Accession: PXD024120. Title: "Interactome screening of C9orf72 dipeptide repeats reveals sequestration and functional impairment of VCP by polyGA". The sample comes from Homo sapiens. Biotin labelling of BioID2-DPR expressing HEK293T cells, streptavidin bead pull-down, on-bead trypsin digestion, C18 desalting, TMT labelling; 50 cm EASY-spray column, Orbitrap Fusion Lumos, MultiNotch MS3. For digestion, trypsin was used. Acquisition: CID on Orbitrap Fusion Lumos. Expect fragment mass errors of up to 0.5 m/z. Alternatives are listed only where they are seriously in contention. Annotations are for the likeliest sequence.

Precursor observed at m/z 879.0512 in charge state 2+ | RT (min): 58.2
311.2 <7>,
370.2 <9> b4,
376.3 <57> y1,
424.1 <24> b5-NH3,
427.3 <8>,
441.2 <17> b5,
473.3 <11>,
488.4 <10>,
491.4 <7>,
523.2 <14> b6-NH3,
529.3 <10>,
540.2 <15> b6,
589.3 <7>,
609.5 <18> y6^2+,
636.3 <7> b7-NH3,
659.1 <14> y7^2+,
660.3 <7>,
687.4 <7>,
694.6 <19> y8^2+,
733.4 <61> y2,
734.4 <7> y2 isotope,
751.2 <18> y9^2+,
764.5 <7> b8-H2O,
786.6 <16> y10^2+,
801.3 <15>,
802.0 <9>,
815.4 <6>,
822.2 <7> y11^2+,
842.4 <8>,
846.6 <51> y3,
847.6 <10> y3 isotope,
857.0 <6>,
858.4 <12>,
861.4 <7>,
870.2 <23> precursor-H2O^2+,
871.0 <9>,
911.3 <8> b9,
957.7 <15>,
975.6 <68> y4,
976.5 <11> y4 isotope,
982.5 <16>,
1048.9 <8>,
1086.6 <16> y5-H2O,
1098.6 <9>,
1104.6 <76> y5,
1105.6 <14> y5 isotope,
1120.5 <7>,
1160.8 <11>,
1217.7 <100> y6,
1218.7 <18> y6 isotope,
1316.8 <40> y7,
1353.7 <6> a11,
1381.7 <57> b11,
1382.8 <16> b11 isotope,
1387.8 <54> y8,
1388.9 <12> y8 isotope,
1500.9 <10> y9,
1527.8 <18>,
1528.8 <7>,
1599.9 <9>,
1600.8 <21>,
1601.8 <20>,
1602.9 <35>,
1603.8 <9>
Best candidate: NAAIAVLEELK(+229.16)K(+229.16) - 0.99
Modifications: a TMT 6/10/11-plex tag on K11 and a TMT 6/10/11-plex tag on K12; Calculated mass: 1756.0864 Da; Matched intensity: 73%; Backbone bonds with an ion: 11 of 11; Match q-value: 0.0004; Protein: Double-stranded RNA-binding protein Staufen homolog 1 (STAU1, O95793); Location: 240-251; Precursor neutral mass: 1756.088 Da; Order not shown by the fragments: none